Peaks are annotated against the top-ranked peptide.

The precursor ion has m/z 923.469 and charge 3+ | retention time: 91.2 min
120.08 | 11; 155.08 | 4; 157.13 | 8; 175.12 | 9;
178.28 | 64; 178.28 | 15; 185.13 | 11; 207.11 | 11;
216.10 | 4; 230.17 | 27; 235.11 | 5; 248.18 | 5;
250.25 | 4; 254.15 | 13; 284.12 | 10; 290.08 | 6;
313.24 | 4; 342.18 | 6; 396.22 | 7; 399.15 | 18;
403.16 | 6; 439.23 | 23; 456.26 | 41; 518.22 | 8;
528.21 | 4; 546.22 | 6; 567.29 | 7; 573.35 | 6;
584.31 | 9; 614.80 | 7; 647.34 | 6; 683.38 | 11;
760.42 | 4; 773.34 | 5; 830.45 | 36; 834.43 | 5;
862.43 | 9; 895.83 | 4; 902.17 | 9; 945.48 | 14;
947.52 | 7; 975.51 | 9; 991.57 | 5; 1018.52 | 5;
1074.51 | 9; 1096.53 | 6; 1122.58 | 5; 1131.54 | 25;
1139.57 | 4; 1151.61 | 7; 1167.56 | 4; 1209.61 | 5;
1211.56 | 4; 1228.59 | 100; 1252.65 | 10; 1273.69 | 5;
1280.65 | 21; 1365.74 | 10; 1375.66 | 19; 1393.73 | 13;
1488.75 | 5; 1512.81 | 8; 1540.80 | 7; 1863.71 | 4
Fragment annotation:
175.12	y1 +R
456.26	y4 +PPS
584.31	y5 +Q
683.38	y6 +V
830.45	y7 +F
945.48	y8 +D
1074.51	y9 +E
1131.54	y10 +G
1228.59	y11 +P
614.80	y11^2+
1375.66	y12 +F
1488.75	y13 +L
185.13	b2 +IA
991.57	b7
1151.61	b8 +C[Carbamidomethyl]
1280.65	b9 +E
1393.73	b10 +L
1540.80	b11 +F
342.18	y3-17
439.23	y4-17
567.29	y5-17
1211.56	y11-17
254.15	b3-18
157.13	a2
1252.65	a9
1365.74	a10
1512.81	a11
155.08	int. PG
207.11	int. SF-28
216.10	int. SQ
235.11	int. SF
284.12	int. PGE
290.08	int. C[Carbamidomethyl]E
399.15	int. PGED
403.16	int. C[Carbamidomethyl]EL
546.22	int. PGEDF
573.35	int. SQK[TMT6plex]
647.34	int. K[TMT6plex]C[Carbamidomethyl]E
760.42	int. K[TMT6plex]C[Carbamidomethyl]EL
120.08	imm F
230.17	tag ion
Best match: IASFSQK[TMT6plex]C[Carbamidomethyl]ELFPGEDFVQPPSR
Certainty: very strong, 99%
Modifications: a TMT 6/10/11-plex tag on K7 and carbamidomethylation on C8
Chemical formula: C122[13C]4H191N30[15N]O37S
Calculated mass: 2767.3842 Da
Matched intensity: 74%
Bonds covered: 14 of 21
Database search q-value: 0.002
Measured neutral mass: 2767.385 Da
Residues the ladder does not order: I1-A2, S3-K7, P19-S21

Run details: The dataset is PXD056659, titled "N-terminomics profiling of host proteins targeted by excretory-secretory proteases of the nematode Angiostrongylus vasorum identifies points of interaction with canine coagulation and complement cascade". Organisms in this study: Canis lupus familiaris and Angiostrongylus vasorum. Sample details: material: serum; health: healthy; tmt channels: Angiostrongylus vasorum ESP-treated and PBS control, 5 dogs each; extract: post-polymer N-terminal peptides (TAILS). Protease for the digest: trypsin. Instrument = Orbitrap Fusion Lumos; fragmentation = HCD.